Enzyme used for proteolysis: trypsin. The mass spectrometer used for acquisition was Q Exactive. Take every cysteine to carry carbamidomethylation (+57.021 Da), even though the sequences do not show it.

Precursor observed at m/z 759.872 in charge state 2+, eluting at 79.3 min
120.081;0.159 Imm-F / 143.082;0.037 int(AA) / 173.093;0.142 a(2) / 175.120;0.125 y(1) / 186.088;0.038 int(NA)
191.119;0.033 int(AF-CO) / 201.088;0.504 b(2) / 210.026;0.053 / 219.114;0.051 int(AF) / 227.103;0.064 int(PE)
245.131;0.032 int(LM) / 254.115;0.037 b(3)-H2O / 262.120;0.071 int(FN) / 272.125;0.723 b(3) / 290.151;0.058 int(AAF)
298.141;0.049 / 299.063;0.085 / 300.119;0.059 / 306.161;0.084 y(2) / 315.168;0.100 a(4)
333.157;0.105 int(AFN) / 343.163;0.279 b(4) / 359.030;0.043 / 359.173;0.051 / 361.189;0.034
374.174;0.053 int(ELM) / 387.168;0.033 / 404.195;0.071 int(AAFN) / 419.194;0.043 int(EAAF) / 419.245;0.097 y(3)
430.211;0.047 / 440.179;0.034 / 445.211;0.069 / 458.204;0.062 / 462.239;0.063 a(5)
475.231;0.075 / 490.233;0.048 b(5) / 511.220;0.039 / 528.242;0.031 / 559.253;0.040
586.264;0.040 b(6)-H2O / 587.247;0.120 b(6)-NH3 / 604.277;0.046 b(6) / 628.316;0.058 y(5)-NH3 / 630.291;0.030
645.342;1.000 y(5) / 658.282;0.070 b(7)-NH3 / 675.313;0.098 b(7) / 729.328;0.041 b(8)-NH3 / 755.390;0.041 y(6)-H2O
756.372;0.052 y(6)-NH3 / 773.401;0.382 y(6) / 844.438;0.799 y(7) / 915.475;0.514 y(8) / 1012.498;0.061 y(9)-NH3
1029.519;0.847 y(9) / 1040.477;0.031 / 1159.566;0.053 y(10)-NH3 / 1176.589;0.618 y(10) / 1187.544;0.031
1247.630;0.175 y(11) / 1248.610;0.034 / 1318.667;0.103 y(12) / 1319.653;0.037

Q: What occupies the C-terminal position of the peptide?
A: R (arginine).

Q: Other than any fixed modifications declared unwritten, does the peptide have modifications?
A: No, none to report.

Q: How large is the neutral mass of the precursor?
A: First m/z − 1.00728, then × 2: 1517.729 Da.

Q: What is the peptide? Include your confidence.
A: AEAAFNAAQPELMR (near certain, 99%)

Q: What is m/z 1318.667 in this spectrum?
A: m/z 1318.667 = y(12); the last 12 residues (AAFNAAQPELMR), charge 1+.

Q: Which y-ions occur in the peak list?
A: y1, y2, y3, y5, y6, y7, y8, y9, y10, y11 and y12.

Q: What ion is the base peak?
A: The identity of the m/z 645.342 peak is y(5): the last 5 residues (PELMR), charge 1+.